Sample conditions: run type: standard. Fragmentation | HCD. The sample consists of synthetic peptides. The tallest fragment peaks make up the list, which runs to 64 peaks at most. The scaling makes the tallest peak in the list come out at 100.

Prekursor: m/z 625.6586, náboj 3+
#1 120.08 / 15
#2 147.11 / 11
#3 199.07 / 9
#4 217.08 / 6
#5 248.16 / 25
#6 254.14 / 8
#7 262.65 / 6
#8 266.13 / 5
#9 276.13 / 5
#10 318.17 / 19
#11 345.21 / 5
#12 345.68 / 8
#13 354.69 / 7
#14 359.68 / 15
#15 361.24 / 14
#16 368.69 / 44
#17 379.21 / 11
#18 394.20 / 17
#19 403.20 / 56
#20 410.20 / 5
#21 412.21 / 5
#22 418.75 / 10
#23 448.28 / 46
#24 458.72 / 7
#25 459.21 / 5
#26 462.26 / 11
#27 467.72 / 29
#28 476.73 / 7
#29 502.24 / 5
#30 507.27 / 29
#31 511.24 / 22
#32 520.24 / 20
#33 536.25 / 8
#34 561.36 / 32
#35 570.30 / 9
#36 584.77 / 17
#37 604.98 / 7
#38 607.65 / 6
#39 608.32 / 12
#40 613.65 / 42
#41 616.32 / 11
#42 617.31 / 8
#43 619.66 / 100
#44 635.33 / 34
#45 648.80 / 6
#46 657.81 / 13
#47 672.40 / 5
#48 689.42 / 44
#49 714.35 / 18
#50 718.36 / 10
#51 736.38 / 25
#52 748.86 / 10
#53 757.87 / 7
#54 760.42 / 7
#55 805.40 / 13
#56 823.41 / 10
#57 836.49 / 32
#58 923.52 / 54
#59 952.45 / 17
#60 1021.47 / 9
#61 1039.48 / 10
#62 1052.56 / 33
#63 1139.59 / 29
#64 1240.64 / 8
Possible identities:
- HQIQQTSESFQLSITK [secure]
Precursor error: +0.3 ppm | Matched intensity: 86% | Bond coverage: 14 of 15
Peak assignments:
mz,ion
120.08,F immonium
147.11,y1
199.07,internal SE-H2O
217.08,internal SE
248.16,y2
254.14,b4(2+)
266.13,b2
276.13,internal FQ
318.17,b5(2+)
345.21,y6(2+)
359.68,b6-H2O(2+)
361.24,y3
368.69,b6(2+)
379.21,b3
403.20,b7-H2O(2+)
412.21,b7(2+)
418.75,y7(2+)
448.28,y4
462.26,y8(2+)
467.72,b8-H2O(2+)
476.73,b8(2+)
507.27,b4
511.24,b9-H2O(2+)
520.24,b9(2+)
561.36,y5
570.30,y10(2+)
584.77,b10-H2O(2+)
617.31,b5-H2O
619.66,prec-H2O(3+)
635.33,b5
648.80,b11-H2O(2+)
657.81,b11(2+)
672.40,y6-NH3
689.42,y6
714.35,b12(2+)
718.36,b6-H2O
736.38,b6
748.86,b13-H2O(2+)
757.87,b13(2+)
805.40,b7-H2O
823.41,b7
836.49,y7
923.52,y8
952.45,b8
1021.47,b9-H2O
1039.48,b9
1052.56,y9
1139.59,y10
1240.64,y11